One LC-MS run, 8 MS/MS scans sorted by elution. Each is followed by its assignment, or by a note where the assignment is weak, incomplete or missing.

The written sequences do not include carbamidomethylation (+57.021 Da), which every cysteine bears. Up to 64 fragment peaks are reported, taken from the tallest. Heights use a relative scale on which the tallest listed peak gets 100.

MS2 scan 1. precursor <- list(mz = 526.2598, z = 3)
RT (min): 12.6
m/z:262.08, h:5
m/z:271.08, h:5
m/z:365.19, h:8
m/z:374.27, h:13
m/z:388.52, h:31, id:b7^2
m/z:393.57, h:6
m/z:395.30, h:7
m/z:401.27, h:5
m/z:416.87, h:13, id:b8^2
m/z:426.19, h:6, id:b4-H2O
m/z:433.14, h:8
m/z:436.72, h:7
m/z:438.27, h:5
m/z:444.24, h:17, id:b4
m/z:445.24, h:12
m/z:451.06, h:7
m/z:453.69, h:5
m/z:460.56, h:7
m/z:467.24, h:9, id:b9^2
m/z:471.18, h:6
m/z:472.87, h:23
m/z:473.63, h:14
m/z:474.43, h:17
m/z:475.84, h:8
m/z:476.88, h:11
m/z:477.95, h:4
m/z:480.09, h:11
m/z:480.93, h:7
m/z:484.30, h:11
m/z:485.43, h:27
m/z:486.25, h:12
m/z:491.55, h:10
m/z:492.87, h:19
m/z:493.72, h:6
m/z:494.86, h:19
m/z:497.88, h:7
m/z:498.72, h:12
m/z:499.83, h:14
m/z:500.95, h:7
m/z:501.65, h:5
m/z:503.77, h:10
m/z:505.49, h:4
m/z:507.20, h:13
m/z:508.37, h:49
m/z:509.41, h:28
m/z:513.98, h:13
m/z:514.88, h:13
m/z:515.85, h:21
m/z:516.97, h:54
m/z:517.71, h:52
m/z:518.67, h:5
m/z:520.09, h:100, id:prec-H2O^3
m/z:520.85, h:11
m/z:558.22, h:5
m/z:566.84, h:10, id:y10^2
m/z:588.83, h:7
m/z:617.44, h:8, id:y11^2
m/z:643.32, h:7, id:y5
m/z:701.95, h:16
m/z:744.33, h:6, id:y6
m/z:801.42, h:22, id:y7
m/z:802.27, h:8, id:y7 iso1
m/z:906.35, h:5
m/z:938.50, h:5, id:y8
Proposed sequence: RGETPPHGTQNPER selected as M+1
Confidence in the match: very strong
Next best: -
Stretches of unproven order: R1-E3, Q10-R14

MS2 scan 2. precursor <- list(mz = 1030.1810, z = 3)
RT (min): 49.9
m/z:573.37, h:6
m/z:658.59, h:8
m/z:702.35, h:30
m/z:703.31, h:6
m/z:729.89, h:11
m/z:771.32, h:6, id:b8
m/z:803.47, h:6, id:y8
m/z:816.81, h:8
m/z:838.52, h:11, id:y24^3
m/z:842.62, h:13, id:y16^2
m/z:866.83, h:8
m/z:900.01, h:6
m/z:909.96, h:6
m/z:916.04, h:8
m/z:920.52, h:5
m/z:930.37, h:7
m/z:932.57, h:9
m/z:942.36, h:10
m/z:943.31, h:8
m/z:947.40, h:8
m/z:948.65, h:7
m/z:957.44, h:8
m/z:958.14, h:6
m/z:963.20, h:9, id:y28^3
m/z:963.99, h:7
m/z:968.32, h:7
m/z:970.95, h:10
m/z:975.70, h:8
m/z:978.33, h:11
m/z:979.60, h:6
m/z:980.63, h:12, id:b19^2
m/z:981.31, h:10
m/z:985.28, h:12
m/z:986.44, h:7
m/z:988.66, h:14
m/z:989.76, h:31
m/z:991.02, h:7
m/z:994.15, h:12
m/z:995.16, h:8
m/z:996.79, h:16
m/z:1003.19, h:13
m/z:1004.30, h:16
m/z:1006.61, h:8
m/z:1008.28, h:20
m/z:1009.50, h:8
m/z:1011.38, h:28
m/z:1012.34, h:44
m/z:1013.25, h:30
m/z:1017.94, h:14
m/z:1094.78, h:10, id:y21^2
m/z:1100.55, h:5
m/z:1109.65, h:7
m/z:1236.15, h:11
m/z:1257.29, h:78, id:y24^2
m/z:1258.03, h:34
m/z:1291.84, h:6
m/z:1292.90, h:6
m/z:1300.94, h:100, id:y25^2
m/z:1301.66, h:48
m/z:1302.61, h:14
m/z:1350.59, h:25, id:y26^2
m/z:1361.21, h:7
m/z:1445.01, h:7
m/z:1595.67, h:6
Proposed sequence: ISSTVSPVESSQTTAEVQKDPLGADVGEQK selected as M+1
Confidence in the match: strong
Next best: -
Stretches of unproven order: I1-S2, S3-T4, P7-V8, S10-T14, A15-K19, D20-L22, G23-K30

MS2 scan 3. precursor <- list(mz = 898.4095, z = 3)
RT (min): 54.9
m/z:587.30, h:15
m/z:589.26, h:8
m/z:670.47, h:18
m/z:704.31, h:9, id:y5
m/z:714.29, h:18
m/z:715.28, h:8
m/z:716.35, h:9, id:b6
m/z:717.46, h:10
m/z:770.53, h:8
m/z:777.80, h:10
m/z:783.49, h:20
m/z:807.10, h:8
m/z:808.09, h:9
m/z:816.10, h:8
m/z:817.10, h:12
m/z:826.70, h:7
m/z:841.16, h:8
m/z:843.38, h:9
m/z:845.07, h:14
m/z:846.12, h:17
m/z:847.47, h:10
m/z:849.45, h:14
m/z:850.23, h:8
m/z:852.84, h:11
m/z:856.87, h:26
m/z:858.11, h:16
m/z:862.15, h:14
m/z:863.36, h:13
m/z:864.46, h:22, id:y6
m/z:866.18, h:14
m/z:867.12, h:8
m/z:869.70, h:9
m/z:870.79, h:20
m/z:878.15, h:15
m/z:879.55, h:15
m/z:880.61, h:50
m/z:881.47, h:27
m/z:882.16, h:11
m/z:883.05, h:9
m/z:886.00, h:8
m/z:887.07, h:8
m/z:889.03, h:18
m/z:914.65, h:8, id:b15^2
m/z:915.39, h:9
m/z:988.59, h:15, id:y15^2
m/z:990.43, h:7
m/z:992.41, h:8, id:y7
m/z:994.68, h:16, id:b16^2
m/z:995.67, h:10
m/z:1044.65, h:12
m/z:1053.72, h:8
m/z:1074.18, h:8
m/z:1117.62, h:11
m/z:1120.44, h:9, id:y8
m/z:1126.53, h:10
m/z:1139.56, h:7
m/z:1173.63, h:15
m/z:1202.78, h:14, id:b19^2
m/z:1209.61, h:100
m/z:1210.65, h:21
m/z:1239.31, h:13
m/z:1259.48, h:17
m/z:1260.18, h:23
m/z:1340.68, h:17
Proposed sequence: SQMLQQSICHVMQQQCCQQLR selected as M+2
Confidence in the match: moderate
Next best: -

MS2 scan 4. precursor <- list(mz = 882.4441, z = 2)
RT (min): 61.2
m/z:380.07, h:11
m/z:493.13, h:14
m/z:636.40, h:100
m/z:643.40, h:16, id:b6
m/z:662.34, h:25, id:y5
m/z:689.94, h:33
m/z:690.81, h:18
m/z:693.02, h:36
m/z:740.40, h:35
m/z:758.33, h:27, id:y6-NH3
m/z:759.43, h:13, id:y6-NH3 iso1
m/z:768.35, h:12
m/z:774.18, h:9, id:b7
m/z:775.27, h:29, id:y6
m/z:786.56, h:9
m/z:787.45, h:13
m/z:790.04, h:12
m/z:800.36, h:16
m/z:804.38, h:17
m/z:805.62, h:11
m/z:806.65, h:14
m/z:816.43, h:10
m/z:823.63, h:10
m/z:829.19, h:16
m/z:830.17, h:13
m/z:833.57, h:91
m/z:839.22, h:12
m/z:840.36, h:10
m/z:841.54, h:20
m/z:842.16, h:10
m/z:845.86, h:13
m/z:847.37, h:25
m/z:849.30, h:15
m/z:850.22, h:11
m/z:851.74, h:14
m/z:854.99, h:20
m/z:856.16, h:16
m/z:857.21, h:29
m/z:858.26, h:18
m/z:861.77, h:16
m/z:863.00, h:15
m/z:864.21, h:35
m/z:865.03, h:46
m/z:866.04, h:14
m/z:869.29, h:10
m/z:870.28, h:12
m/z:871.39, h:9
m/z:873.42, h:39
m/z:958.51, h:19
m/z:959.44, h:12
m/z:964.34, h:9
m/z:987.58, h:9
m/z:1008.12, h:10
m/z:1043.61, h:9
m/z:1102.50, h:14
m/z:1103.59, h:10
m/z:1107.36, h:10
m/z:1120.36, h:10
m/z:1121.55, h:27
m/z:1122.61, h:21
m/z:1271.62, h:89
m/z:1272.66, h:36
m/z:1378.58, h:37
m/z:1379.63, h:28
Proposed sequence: QNEVGDMVDLYVPRK selected as M+1
Confidence in the match: weak
Next best: -

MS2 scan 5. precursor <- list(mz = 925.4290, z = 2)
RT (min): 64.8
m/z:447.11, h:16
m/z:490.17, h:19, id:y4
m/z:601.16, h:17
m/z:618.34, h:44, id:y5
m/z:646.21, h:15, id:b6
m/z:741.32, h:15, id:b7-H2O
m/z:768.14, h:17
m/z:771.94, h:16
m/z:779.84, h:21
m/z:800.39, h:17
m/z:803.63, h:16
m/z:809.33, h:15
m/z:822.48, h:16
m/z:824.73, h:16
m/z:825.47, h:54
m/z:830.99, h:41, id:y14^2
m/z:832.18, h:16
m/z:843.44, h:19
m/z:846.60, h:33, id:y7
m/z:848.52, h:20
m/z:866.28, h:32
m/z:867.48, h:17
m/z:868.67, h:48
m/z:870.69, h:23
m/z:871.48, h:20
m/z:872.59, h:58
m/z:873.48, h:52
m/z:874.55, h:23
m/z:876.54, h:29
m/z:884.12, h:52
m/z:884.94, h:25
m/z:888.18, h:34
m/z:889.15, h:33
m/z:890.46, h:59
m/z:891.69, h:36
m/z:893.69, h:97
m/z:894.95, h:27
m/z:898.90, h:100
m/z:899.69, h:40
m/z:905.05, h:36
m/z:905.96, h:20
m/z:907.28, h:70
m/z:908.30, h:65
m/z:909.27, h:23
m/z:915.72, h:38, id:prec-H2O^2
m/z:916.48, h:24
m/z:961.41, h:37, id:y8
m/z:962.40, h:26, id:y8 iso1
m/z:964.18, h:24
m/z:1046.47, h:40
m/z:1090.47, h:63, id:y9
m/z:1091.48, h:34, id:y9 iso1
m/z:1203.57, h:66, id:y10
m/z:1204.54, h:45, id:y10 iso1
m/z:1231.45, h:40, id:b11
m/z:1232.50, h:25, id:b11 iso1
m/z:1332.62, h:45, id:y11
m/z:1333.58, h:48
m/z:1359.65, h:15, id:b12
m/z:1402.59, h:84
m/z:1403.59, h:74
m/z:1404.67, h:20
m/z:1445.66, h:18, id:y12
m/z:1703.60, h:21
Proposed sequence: GMSQLELEDEVQDDLK selected as M+1
Confidence in the match: very strong
Next best: -
Stretches of unproven order: G1-M2, S3-Q4, E10-V11, D13-K16

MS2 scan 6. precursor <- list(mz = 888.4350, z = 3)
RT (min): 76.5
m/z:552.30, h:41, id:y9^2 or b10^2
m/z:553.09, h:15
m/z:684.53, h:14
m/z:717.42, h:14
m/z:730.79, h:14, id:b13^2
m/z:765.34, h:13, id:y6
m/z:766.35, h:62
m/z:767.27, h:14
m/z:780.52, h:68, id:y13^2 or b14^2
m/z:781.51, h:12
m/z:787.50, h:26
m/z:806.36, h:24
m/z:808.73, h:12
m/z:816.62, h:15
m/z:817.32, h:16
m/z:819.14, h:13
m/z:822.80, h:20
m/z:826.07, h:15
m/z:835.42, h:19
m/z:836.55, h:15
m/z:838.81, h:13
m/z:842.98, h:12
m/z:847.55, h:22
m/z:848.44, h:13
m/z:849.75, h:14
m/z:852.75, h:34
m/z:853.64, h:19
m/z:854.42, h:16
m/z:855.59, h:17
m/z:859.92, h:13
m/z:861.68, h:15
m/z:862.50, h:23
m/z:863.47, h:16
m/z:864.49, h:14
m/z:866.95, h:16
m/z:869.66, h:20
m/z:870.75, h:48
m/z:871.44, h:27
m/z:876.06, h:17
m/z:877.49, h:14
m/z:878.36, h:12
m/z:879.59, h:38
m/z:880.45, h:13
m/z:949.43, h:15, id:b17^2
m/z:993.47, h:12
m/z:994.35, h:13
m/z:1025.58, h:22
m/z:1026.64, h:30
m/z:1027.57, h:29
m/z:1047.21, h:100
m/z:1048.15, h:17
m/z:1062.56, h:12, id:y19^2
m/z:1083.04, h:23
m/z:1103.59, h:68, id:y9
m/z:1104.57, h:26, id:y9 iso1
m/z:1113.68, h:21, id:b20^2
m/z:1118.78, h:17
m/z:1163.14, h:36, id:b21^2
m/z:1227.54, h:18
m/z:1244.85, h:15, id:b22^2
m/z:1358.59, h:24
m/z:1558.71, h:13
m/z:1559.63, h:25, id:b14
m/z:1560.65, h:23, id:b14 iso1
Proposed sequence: DFYIAGESYGGHYVPQLSQLVYR selected as M+1
Confidence in the match: very strong
Next best: -
Stretches of unproven order: D1-I4, A5-Y13, P15-L17, S18-L20

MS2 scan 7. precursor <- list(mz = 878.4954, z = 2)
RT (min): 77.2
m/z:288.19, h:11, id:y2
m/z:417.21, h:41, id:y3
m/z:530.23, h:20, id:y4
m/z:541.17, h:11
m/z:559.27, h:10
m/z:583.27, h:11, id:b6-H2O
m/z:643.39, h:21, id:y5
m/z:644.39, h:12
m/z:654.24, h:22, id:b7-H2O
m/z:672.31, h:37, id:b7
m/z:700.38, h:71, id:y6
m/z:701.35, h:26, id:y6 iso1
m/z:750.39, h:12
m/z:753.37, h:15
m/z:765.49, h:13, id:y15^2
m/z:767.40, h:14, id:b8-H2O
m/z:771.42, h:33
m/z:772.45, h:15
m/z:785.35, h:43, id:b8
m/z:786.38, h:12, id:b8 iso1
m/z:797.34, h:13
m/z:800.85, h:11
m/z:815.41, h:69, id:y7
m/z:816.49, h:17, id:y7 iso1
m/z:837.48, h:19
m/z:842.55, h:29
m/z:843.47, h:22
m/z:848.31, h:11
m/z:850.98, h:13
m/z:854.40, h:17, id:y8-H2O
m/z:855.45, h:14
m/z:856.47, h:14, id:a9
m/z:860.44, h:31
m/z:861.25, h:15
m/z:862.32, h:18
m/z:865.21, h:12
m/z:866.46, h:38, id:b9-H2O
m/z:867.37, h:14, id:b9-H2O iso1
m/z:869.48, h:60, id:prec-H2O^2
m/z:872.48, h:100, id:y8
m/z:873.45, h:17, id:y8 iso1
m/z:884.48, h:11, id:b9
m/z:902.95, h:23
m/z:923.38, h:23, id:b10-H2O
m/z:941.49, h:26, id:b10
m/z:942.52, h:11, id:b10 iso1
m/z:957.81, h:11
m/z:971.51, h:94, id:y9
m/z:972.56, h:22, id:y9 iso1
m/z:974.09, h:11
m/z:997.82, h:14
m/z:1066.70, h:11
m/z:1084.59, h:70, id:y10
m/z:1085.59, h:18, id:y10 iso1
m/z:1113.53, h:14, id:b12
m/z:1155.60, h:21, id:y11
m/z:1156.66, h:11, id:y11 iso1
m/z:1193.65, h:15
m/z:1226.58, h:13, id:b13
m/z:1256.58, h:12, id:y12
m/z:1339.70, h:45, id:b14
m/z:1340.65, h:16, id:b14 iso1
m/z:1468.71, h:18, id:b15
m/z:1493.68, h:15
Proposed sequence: LISDATALVGN(deam)GLIELR
Confidence in the match: strong
Next best: -
Stretches of unproven order: S3-A5, L16-R17

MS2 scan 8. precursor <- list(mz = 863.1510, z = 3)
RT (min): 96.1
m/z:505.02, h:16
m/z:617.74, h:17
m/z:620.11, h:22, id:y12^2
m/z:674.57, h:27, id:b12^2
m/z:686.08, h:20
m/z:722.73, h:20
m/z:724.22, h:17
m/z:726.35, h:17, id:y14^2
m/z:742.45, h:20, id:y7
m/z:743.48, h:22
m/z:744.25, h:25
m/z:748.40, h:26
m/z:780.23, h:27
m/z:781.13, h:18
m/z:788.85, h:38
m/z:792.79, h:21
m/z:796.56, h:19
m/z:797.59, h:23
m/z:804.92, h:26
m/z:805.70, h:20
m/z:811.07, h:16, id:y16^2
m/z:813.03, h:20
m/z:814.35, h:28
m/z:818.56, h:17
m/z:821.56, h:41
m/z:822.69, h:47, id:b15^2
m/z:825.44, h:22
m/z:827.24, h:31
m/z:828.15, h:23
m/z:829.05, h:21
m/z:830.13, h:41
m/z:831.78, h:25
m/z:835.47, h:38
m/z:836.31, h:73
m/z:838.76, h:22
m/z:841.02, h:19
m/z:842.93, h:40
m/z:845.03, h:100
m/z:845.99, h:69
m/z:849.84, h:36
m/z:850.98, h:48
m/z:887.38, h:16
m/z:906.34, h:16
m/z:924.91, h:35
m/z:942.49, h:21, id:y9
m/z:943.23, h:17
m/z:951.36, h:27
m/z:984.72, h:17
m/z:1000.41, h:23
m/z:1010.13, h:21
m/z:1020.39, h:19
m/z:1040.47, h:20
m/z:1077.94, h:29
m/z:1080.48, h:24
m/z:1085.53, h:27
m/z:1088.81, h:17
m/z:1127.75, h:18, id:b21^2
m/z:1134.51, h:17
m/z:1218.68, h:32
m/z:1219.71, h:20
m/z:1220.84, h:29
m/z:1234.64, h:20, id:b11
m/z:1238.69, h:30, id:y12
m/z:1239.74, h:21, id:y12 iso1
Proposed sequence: VEEAFFNQVAVLPQASIILLANAK selected as M+2
Confidence in the match: weak
Next best: -

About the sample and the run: The protease here was trypsin. Fragment ions were generated by CID. MS2 resolution: low (0.5 m/z tolerance).